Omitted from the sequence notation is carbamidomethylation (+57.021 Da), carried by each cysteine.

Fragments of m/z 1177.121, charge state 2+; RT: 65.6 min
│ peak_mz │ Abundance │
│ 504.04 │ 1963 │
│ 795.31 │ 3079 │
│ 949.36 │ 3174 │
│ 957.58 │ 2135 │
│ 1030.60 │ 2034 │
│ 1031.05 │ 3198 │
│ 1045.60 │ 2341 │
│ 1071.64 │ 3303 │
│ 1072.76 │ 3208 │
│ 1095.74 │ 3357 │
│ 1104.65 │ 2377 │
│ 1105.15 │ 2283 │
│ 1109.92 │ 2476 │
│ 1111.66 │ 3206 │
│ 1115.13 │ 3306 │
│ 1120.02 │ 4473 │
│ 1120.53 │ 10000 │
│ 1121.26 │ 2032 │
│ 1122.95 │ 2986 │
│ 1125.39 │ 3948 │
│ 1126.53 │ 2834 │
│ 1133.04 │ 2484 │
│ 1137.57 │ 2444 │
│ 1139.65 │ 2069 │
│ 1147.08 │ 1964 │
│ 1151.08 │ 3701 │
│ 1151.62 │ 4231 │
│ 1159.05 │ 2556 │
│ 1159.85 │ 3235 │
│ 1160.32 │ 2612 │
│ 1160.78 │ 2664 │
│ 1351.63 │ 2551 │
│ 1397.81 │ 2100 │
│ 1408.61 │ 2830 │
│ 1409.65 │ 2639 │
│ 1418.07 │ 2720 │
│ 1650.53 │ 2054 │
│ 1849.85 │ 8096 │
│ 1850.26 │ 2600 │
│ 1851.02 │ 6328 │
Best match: TIVSVGETSAGPEPAKPDLPIFQ (90%)
Modified residues: none | Monoisotopic mass: 2352.2213 Da | Matched intensity: 23% | From protein: Probable pyridoxal 5'-phosphate synthase subunit PDX2 (PDX2, Q8LAD0) | Measured neutral mass: 2352.227 Da
Assigned peaks:
y4: 504.04
y8: 957.58
y10: 1125.39
y12: 1351.63
y13: 1408.61
b19: 1849.85
b21^2+: 1030.60
y10 isotope: 1126.53
y13 isotope: 1409.65

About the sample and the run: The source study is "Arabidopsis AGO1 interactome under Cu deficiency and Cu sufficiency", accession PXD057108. Organism(s): Arabidopsis thaliana. Sample details: strain: Col-0; material: seedlings; time: 12 days growth; extract: Strep-Tactin affinity purification of TST-AGO1 complexes. Digestion of the proteins employed trypsin. Measured on Orbitrap Fusion (CID). Fragment tolerance: 0.5 m/z.